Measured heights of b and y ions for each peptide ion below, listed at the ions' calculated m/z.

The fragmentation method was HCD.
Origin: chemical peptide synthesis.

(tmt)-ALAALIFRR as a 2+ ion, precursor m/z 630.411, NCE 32
(175.119,87.0)(y1) (301.207,11.0)(b1)
(414.291,8.0)(b2) (485.328,9.0)(b3)
(543.355,25.0)(b8^2+) (556.366,9.0)(b4)
(669.450,18.0)(b5) (704.457,4.0)(y5)
(775.494,4.0)(y6) (782.534,27.0)(b6)
(846.531,9.0)(y7) (929.602,15.0)(b7)
(959.615,8.0)(y8) (1085.703,100.0)(b8)

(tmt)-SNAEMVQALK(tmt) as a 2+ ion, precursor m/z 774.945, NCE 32
(317.202,26.0)(b1) (376.276,100.0)(y1)
(431.245,23.0)(b2) (489.360,50.0)(y2)
(502.282,28.0)(b3) (560.397,49.0)(y3)
(631.325,79.0)(b4) (688.456,57.0)(y4)
(762.365,75.0)(b5) (787.524,40.0)(y5)
(861.434,66.0)(b6) (918.564,35.0)(y6)
(989.492,54.0)(b7) (1047.607,20.0)(y7)
(1060.529,58.0)(b8) (1118.644,16.0)(y8)
(1173.614,41.0)(b9) (1232.687,15.0)(y9)

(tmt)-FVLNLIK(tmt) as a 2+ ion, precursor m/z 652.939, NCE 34
(376.276,100.0)(y1) (377.239,83.0)(b1)
(476.307,90.0)(b2) (489.360,53.0)(y2)
(589.391,51.0)(b3) (602.444,31.0)(y3)
(703.434,50.0)(b4) (716.487,65.0)(y4)
(816.518,48.0)(b5) (829.571,71.0)(y5)
(928.639,49.0)(y6) (929.602,51.0)(b6)

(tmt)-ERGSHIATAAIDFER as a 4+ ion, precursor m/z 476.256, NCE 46
(175.119,46.0)(y1) (226.119,6.0)(y3^2+)
(258.161,2.0)(b2^2+) (266.147,3.0)(b5^3+)
(286.671,2.0)(b3^2+) (304.162,11.0)(y2)
(330.187,7.0)(b4^2+) (359.213,3.0)(b1)
(398.717,100.0)(b5^2+) (446.256,1.0)(b11^3+)
(451.230,39.0)(y3) (455.259,30.0)(b6^2+)
(490.777,28.0)(b7^2+) (515.314,2.0)(b2)
(541.301,13.0)(b8^2+) (566.257,35.0)(y4)
(576.820,4.0)(b9^2+) (659.367,7.0)(b4)
(679.341,7.0)(y5) (750.378,5.0)(y6)
(796.426,15.0)(b5) (821.415,2.0)(y7)
(909.510,1.0)(b6)

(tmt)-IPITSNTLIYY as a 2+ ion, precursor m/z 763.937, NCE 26
(182.081,4.0)(y1) (343.254,9.0)(b1)
(345.145,49.0)(y2) (458.229,4.0)(y3)
(553.391,9.0)(b3) (654.439,10.0)(b4)
(741.471,6.0)(b5) (855.514,11.0)(b6)
(956.561,38.0)(b7) (1069.646,84.0)(b8)
(1182.729,100.0)(b9)

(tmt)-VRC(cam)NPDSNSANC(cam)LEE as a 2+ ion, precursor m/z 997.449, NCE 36
(148.060,4.0)(y1) (277.103,7.0)(y2)
(329.239,9.0)(b1) (390.187,5.0)(y3)
(485.340,8.0)(b2) (529.766,7.0)(b7^2+)
(550.218,6.0)(y4) (586.788,24.0)(b8^2+)
(630.304,41.0)(b9^2+) (645.370,2.0)(b3)
(664.261,2.0)(y5) (665.822,37.0)(b10^2+)
(722.844,100.0)(b11^2+) (759.413,34.0)(b4)
(802.859,97.0)(b12^2+) (856.466,4.0)(b5)
(859.401,34.0)(b13^2+) (923.922,40.0)(b14^2+)
(971.493,60.0)(b6) (1058.525,5.0)(b7)
(1172.568,11.0)(b8) (1259.600,6.0)(b9)
(1330.637,10.0)(b10) (1444.680,8.0)(b11)

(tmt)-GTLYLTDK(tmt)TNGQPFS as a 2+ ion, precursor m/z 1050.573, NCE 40
(253.118,20.0)(y2) (287.192,36.0)(b1)
(350.171,22.0)(y3) (388.239,91.0)(b2)
(501.323,85.0)(b3) (664.387,100.0)(b4)
(675.905,10.0)(b8^2+) (726.429,8.0)(b9^2+)
(777.471,39.0)(b5) (783.451,26.0)(b10^2+)
(811.961,29.0)(b11^2+) (875.991,23.0)(b12^2+)
(878.518,12.0)(b6) (993.545,57.0)(b7)
(1107.600,10.0)(y8) (1222.627,5.0)(y9)